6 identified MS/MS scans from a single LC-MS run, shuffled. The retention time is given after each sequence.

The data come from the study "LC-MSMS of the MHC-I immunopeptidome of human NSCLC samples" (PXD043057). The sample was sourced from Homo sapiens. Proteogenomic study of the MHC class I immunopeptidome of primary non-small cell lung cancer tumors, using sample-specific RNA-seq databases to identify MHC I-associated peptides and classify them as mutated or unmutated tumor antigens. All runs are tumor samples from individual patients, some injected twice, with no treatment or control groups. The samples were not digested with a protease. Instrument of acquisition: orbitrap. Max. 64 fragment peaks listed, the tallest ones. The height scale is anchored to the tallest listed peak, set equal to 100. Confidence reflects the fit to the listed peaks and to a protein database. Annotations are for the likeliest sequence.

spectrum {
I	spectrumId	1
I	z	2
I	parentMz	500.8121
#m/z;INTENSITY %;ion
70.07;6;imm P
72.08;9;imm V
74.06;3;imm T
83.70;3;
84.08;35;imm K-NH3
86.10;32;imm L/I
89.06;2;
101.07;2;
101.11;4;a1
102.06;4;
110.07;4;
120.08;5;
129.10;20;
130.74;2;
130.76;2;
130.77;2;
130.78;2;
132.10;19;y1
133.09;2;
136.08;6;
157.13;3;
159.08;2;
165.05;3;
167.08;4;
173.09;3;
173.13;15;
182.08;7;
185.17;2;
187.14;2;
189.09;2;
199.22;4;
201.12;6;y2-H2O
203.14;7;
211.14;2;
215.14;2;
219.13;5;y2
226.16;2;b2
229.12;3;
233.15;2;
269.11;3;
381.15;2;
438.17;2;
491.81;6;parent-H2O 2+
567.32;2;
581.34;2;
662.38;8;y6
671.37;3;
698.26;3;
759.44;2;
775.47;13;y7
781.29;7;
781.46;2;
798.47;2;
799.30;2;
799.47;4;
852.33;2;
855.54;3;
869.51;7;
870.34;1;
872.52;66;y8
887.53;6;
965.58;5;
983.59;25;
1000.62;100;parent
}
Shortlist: {"KPLSRVTSL": "secure, 99%"}
Apparently also in the isolation window: NEHGMETAL (2+), giving 203.14 y2 | 381.15 b3 | 438.17 b4 | 698.26 b6 | 799.30 b7 | 870.34 b8
Retention time: 44.7 min

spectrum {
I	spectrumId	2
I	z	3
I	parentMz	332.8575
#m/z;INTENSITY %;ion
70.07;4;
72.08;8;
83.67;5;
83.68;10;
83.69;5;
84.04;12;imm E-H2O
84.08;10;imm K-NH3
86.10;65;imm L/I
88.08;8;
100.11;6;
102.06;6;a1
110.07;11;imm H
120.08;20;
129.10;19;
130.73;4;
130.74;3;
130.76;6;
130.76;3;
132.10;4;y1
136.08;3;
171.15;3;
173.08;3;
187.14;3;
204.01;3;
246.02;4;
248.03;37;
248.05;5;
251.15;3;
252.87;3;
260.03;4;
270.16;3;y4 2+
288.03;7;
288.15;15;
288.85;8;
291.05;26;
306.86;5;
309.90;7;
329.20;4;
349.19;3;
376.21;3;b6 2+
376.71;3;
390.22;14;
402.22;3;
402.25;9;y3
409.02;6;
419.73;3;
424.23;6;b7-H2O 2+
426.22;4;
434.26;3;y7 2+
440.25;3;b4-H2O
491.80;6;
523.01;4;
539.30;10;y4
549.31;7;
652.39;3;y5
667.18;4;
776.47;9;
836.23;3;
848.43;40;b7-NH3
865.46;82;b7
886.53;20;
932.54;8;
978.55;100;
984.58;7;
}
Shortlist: {"ESKLHRNL": "secure, 99%"}
Retention time: 22.9 min

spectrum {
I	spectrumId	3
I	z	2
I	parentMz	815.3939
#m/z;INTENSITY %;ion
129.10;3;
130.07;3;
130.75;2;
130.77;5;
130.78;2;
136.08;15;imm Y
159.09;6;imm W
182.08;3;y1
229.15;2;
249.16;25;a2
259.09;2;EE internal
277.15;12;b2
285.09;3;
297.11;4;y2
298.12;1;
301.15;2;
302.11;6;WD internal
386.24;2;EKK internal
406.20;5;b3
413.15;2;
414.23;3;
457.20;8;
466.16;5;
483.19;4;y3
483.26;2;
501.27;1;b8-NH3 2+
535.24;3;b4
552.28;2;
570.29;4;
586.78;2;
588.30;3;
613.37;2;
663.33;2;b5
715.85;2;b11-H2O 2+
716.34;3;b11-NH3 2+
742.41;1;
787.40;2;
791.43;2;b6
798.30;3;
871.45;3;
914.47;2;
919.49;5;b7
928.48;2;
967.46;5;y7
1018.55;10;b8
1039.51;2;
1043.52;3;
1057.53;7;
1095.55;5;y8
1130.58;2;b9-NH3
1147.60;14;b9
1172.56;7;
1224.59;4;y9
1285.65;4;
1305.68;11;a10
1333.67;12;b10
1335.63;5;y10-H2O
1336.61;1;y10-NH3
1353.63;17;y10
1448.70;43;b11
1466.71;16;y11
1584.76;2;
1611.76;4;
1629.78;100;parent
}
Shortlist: {"YLEEKKQVEWDY": "secure, 99%"}
Retention time: 56.5 min

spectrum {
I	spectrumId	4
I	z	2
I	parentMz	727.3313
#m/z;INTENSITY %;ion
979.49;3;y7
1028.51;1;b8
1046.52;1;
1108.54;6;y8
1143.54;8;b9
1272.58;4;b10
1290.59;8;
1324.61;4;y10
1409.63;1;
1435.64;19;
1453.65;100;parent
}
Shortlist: {"ETDEQRLRDEY": "secure, 99%"}
Retention time: 41.1 min

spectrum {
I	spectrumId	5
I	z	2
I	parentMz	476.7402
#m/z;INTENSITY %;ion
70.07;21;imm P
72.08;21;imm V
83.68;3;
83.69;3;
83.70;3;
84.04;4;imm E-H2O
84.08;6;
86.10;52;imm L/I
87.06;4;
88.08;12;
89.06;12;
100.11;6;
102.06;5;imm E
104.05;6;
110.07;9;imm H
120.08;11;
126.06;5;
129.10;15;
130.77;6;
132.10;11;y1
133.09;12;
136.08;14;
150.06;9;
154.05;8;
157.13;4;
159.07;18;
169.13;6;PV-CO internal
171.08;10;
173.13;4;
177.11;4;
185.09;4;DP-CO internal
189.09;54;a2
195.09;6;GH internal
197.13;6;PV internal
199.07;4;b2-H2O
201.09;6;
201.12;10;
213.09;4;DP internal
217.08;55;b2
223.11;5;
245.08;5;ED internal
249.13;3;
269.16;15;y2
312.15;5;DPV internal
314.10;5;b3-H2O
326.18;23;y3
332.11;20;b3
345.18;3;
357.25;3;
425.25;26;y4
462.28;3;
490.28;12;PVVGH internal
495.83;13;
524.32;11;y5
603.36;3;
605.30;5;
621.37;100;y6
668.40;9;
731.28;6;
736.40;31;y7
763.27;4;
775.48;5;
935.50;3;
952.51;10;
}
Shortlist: {"SEDPVVGHL": "secure, 99%"}
Retention time: 52.3 min

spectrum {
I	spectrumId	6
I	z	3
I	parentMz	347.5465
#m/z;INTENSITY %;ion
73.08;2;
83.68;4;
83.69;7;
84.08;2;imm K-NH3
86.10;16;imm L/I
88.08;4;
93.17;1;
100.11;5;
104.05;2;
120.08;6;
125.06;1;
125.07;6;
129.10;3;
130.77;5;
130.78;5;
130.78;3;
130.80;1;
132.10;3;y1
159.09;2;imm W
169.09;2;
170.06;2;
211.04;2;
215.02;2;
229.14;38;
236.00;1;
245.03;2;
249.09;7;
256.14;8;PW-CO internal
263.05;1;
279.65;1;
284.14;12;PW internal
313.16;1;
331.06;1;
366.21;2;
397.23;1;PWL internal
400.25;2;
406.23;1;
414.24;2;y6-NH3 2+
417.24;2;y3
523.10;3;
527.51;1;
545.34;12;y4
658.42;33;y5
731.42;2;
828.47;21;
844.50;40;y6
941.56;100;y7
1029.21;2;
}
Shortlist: {"VPWLKREL": "secure, 99%"}
Retention time: 62.8 min